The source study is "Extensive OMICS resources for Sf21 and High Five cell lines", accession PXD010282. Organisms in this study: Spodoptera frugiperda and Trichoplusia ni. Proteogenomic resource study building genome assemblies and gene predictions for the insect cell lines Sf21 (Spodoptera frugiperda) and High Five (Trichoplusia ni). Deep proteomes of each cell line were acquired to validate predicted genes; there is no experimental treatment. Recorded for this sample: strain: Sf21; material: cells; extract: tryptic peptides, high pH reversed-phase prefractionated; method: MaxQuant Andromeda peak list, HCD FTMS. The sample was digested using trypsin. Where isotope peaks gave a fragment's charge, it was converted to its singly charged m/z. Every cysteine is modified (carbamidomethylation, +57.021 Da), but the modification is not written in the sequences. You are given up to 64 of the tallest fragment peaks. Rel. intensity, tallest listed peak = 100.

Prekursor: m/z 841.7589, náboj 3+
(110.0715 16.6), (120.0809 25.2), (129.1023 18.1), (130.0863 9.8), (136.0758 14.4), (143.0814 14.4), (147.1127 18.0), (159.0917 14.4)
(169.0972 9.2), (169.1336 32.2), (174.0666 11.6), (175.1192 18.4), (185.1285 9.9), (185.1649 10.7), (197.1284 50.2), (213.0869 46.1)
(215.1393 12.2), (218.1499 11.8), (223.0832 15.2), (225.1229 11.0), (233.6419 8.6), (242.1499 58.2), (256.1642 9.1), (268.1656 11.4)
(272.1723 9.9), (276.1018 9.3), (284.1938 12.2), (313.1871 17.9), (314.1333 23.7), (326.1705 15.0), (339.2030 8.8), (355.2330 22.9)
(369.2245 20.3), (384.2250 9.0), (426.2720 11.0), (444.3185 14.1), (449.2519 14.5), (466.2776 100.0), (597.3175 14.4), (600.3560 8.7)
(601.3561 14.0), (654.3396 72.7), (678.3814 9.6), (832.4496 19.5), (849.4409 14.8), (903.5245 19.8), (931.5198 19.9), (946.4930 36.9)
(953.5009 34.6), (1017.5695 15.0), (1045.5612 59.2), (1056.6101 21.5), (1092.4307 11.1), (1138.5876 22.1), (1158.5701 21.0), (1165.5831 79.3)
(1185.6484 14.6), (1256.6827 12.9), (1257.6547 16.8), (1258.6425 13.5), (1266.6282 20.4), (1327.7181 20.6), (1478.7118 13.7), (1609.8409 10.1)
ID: VPPRPMPGVNPDTPDLWGMPPPR
Certainty: 99%
PTMs: none | Molecular formula: C114H175N31O30S2 | Theoretical neutral mass: 2522.2563 Da | Precursor mass error: -0.5 ppm | Backbone bonds with an ion: 14 of 22 | Neutral mass: 2522.255 Da | Residues whose order the peaks leave open: V1-P2, P3-M6, P7-G8, P11-D12, P14-D15, L16-W17
Peak annotations: 175.1192 is y(1)+, 272.1723 is y(2)+, 369.2245 is y(3)+, 466.2776 is y(4)+, 233.6419 is y(4)++, 597.3175 is y(5)+, 654.3396 is y(6)+, 953.5009 is y(8)+, 1165.5831 is y(10)+, 1266.6282 is y(11)+, 1478.7118 is y(13)+, 197.1284 is b(2)+, 678.3814 is b(6)+, 832.4496 is b(8)+, 931.5198 is b(9)+, 1045.5612 is b(10)+, 449.2519 is y(4)-NH3+, 169.1336 is a(2)+, 903.5245 is a(9)+, 1017.5695 is a(10)+, 213.0869 is PD internal, 314.1333 is PDT internal, 326.1705 is PDL internal, 159.0917 is imm(W)